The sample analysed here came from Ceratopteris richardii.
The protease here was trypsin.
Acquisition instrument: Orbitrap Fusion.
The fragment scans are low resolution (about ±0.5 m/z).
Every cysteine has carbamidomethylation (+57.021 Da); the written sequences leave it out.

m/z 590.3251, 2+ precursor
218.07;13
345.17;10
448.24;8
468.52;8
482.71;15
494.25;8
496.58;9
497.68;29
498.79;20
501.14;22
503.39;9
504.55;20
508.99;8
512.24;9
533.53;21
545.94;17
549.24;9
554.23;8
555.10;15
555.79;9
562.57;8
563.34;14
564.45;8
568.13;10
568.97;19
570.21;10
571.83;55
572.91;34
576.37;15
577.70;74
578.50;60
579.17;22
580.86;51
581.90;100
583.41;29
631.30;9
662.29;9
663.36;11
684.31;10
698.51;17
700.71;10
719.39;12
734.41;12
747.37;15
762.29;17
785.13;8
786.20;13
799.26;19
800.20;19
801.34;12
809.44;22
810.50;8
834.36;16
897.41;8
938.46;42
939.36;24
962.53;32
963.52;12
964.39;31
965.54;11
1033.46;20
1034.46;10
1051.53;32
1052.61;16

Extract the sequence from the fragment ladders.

Precursor: m/z 590.3251; charge: 2+; neutral mass: 1178.636 Da.

Start at 19.018 (water plus a proton) and follow the y series from the C-terminus:
y2 218.07: +199.05 = a gap, perhaps A + K/Q
y(n) 549.24: +331.17 = an unread stretch
y(n) 662.29: +113.05 = L/I
y(n) 809.44: +147.15 = F
y(n) 938.46: +129.02 = E
y(n) 1051.53: +113.07 = L/I
Subtracting the last y ion from MH+: 128.11 = K/Q

b series, reading in from the N-terminus, initial value a proton (1.007):
b(n) 631.30: +630.29 = an unread stretch
b(n) 762.29: +130.99 = M
b(n) 962.53: +200.24 = a gap, perhaps A + E, or L/I + S, or T + V
b(n) 1033.46: +70.93 = A
From the final b ion to the full peptide (MH+, water subtracted): 128.17 = K/Q

Sequence with mass gaps: (K/Q)LEFLM[200.24 Da]A(K/Q). L stands for leucine or isoleucine, which have the same mass.

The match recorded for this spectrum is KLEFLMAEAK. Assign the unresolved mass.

200.24: AE, 200.080 by calculation
Its calculated mass is 1178.637 Da, and the precursor gives 1178.636.

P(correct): 0.99
Peak identities: 218.07 [y(2)], 549.24 [y(5)], 580.86 [prec-H2O^2], 631.30 [b(5)], 662.29 [y(6)], 734.41 [a(6)], 762.29 [b(6)], 809.44 [y(7)], 810.50 [y(7) iso1], 938.46 [y(8)], 939.36 [y(8) iso1], 962.53 [b(8)], 963.52 [b(8) iso1], 1033.46 [b(9)], 1051.53 [y(9)], 1052.61 [y(9) iso1]